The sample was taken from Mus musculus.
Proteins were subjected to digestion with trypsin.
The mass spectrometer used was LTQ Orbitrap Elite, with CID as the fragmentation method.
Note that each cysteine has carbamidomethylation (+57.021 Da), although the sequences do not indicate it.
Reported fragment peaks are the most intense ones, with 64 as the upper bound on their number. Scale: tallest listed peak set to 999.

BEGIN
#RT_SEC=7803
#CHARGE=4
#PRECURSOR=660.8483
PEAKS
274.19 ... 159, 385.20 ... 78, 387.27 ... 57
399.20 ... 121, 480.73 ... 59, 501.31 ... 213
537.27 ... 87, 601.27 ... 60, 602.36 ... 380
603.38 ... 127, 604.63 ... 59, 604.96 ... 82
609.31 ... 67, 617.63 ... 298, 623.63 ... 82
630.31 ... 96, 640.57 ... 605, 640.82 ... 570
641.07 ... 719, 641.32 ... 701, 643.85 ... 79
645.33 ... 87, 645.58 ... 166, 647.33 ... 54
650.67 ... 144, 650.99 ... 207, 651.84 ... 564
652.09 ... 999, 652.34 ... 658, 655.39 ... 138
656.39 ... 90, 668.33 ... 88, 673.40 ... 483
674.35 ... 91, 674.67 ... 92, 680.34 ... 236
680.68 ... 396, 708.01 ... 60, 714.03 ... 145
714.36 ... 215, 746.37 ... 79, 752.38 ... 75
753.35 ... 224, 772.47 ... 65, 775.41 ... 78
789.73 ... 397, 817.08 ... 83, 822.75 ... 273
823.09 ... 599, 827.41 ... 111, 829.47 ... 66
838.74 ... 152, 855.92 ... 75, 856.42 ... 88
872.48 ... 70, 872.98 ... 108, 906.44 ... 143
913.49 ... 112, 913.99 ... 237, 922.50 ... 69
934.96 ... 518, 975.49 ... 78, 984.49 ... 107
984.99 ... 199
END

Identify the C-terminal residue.
R, arginine.

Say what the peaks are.
274.19 [y2]; 387.27 [y3]; 501.31 [y4]; 602.36 [y5]; 673.40 [y6]; 772.47 [y7]; 922.50 [y17²⁺]; 601.27 [b6]; 399.20 [b8²⁺]; 480.73 [b9²⁺]; 537.27 [b10²⁺]; 630.31 [b11²⁺]; 827.41 [b15²⁺]; 855.92 [b16²⁺]; 906.44 [b17²⁺]; 604.63 [b17³⁺]; 934.96 [b18²⁺]; 623.63 [b18³⁺]; 984.49 [b19²⁺]; 680.34 [b20³⁺]; 714.03 [b21³⁺]; 789.73 [b23³⁺]; 822.75 [b24³⁺]; 655.39 [y6-H2O]; 775.41 [y15-H2O²⁺]; 913.49 [y17-H2O²⁺]; 913.99 [y17-NH3²⁺]; 975.49 [b19-H2O²⁺]; 604.96 [b17³⁺+i]; 680.68 [b20³⁺+i]; 714.36 [b21³⁺+i]; 823.09 [b24³⁺+i]; 856.42 [b16²⁺+i]; 984.99 [b19²⁺+i]

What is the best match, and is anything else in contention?
ARSGDNPVYIWGHSLGTGVATNLVR
Probability correct: 99%

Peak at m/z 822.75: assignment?
For m/z 822.75, the assignment is b24³⁺: the first 24 residues (ARSGDNPVYIWGHSLGTGVATNLV), charge 3+.

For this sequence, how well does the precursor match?
The theoretical value, m/z 660.8465, yields a relative error of +2.7 ppm.

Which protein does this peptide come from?
Lysophosphatidylserine lipase ABHD12 (Abhd12, Q99LR1), residues 233 to 257.

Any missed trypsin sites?
Cleavage did not occur after R2; the total is 1.